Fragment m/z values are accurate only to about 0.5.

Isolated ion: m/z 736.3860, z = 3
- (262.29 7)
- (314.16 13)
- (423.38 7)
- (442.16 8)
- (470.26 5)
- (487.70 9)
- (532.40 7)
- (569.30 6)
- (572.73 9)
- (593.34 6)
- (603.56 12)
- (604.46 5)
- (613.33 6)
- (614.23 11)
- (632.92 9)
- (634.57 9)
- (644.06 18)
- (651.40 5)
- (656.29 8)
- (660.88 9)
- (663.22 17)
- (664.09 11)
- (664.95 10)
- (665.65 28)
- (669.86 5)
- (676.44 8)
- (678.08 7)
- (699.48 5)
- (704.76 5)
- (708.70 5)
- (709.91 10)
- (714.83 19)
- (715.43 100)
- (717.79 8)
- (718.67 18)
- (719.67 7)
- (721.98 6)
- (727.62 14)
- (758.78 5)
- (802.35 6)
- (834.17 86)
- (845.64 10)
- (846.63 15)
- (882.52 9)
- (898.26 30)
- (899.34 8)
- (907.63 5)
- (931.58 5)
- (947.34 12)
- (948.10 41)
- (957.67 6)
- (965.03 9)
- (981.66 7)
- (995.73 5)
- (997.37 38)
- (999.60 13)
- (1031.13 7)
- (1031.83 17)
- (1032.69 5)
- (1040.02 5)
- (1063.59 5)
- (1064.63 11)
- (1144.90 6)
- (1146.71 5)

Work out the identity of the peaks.
634.57 = y5, 845.64 = y7, 423.38 = y7^2, 1063.59 = y9, 532.40 = y9^2, 614.23 = y10^2, 663.22 = y11^2, 834.17 = y14^2, 898.26 = y15^2, 947.34 = y16^2, 997.37 = y17^2, 314.16 = b3, 882.52 = b8, 981.66 = b9, 572.73 = b10^2, 1031.13 = b18^2

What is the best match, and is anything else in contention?
TLVVKPEDVYAM[+15.9949]NPPKFDK
Conf.: 99%

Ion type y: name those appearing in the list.
y5, y7, y9, y10, y11, y14, y15, y16 and y17.

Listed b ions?
b3, b8, b9, b10 and b18.

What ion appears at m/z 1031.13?
That's b18^2 at m/z 1031.13, in other words the first 18 residues (TLVVKPEDVYAMNPPKFD), charge 2+.